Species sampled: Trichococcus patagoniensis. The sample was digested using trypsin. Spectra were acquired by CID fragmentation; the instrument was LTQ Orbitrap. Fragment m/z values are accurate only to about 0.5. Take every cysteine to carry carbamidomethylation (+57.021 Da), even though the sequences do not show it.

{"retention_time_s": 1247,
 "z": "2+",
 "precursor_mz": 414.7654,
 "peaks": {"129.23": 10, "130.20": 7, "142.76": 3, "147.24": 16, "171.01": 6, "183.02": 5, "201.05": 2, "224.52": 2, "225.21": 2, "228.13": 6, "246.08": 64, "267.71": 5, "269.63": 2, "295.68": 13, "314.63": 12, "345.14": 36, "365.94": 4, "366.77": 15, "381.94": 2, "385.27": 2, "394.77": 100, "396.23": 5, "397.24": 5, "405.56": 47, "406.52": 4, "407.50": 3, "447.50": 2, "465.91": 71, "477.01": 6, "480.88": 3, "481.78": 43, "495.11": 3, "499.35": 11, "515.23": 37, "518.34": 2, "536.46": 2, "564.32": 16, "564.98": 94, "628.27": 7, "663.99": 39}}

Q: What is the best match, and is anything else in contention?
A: EAIVAVVK, probability 98%

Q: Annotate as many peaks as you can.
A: 147.24 [y1], 183.02 [b2-H2O], 201.05 [b2], 228.13 [y2-H2O], 246.08 [y2], 314.63 [y6^2], 345.14 [y3], 405.56 [precursor-H2O^2], 515.23 [y5], 628.27 [y6]